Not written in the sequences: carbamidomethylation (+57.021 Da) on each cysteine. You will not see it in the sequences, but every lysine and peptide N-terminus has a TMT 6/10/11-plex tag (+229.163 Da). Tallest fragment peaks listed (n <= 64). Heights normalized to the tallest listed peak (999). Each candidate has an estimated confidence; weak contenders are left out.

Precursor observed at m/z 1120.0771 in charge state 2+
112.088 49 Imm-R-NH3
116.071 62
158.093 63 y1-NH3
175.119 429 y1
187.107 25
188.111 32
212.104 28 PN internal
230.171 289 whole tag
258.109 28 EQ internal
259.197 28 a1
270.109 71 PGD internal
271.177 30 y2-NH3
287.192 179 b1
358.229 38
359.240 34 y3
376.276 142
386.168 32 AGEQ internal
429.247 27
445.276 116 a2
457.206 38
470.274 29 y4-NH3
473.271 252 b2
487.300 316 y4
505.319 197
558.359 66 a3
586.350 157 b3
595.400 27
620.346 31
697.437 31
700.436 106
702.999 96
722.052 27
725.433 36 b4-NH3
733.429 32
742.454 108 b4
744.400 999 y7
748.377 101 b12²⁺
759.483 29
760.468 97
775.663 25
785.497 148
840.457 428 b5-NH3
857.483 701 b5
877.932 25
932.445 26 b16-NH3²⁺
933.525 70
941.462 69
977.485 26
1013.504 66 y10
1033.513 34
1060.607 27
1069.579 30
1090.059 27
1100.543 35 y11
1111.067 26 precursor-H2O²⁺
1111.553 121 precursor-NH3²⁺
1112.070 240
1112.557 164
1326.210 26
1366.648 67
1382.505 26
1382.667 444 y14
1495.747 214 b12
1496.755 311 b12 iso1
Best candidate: GWLRDPNASPGDAGEQAIR
Reliability: firm, 99%
Precursor error: +2.3 ppm
Bonds covered: 11 of 18
Organism: Mus musculus
Neutral mass: 2238.140 Da

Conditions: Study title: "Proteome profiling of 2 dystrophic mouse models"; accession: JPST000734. Material from Mus musculus was analysed. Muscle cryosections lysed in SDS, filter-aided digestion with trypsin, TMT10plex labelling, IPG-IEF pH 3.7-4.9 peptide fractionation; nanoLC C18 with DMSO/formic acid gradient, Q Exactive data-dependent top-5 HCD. Proteins were subjected to digestion with trypsin. Mass spectrometer Q Exactive, fragmentation HCD.